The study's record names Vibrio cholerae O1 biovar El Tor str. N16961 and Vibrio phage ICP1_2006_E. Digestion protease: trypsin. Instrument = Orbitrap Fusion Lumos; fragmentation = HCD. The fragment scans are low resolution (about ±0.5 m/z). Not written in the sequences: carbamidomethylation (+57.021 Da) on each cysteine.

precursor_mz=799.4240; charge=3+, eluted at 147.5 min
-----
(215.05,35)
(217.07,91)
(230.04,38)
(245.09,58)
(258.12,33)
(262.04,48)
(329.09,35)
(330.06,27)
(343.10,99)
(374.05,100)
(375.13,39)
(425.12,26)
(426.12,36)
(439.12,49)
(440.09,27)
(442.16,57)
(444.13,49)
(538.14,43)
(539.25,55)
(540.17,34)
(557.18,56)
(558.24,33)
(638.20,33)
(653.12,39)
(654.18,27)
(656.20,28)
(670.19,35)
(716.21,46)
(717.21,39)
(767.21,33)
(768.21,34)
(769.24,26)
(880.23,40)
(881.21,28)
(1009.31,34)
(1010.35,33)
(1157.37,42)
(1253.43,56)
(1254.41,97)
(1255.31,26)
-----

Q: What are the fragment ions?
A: 439.12 y3, 538.14 y4, 653.12 y5, 767.21 y6, 880.23 y7, 1009.31 y8, 1253.43 y10, 215.05 b2, 442.16 b4, 557.18 b5, 670.19 b6, 425.12 b4-NH3, 881.21 y7 isotope

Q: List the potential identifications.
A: ITINDIVFNIPFEINDVYEK, 0.99

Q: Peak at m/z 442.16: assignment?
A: The m/z 442.16 peak is b4, meaning the first 4 residues (ITIN), charge 1+.

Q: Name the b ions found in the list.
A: b2, b4, b5 and b6.

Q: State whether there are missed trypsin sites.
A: No.